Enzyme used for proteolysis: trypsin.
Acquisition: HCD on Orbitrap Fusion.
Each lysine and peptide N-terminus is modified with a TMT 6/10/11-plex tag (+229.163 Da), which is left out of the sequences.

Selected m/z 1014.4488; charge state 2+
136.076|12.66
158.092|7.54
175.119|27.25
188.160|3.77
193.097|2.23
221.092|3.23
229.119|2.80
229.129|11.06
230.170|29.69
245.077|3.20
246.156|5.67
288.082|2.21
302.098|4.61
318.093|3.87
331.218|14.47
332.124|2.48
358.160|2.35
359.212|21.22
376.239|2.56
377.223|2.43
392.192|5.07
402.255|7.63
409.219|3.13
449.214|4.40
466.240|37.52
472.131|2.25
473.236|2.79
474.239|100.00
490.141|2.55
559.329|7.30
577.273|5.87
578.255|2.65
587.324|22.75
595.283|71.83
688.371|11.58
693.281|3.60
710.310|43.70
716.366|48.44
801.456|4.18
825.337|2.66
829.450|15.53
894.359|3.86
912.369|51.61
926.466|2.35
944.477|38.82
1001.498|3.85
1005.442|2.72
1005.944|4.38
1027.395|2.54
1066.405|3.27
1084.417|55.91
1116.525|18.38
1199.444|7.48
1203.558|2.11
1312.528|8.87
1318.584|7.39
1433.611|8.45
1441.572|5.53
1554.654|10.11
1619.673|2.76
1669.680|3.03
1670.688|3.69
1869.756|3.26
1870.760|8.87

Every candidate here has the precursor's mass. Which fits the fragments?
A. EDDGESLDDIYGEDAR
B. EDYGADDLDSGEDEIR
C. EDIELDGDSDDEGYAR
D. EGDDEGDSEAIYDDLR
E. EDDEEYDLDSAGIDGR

Option: C; peptide: EDIELDGDSDDEGYAR.

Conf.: 99%
Assignments:
- y1+, 175.119
- y2+, 246.156
- y3+, 409.219
- y4+, 466.240
- y5+, 595.283
- y6+, 710.310
- y7+, 825.337
- y8+, 912.369
- y9+, 1027.395
- y10+, 1084.417
- y11+, 1199.444
- y12+, 1312.528
- y13+, 1441.572
- y14+, 1554.654
- y15+, 1669.680
- b1+, 359.212
- b2+, 474.239
- b3+, 587.324
- b4+, 716.366
- b5+, 829.450
- b6+, 944.477
- b7+, 1001.498
- b8+, 1116.525
- b9+, 1203.558
- b10+, 1318.584
- b11+, 1433.611
- b13+, 1619.673
- y1-NH3+, 158.092
- y2-NH3+, 229.129
- y3-NH3+, 392.192
- y4-NH3+, 449.214
- y5-H2O+, 577.273
- y5-NH3+, 578.255
- y6-NH3+, 693.281
- y8-H2O+, 894.359
- y10-H2O+, 1066.405
- b6-H2O+, 926.466
- a1+, 331.218
- a3+, 559.329
- a4+, 688.371
- a5+, 801.456
- p-H2O++, 1005.442
- int. GY-CO, 193.097
- int. GY, 221.092
- int. DI, 229.119
- int. DE, 245.077
- int. DGD, 288.082
- int. DEG, 302.098
- int. DSD, 318.093
- int. DIE, 358.160
- Imm-Y, 136.076
- tag ion, 230.170
- p-H2O++ isotope, 1005.944
- y15+ isotope, 1670.688